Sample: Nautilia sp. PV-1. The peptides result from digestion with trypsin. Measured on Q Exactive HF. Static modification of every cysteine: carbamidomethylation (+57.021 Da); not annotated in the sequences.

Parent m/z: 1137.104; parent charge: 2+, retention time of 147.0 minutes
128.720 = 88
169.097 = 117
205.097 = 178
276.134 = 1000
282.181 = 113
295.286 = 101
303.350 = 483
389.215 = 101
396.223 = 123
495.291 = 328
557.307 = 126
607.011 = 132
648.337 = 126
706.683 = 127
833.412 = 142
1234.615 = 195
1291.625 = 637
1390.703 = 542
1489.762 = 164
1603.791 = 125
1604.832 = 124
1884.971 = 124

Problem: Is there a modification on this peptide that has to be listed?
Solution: No reportable modification.

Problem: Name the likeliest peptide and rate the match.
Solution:
  GFALPAINVVGTNSVNAVMEAAK, near certain

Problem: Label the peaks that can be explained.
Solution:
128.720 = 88 n/a
169.097 = 117 PA internal
205.097 = 178 b2
276.134 = 1000 b3
282.181 = 113 ALP internal
295.286 = 101 n/a
303.350 = 483 n/a
389.215 = 101 b4
396.223 = 123 PAIN internal
495.291 = 328 PAINV internal
557.307 = 126 b6
607.011 = 132 n/a
648.337 = 126 y6
706.683 = 127 n/a
833.412 = 142 y8
1234.615 = 195 y12
1291.625 = 637 y13
1390.703 = 542 y14
1489.762 = 164 y15
1603.791 = 125 y16
1604.832 = 124 n/a
1884.971 = 124 y19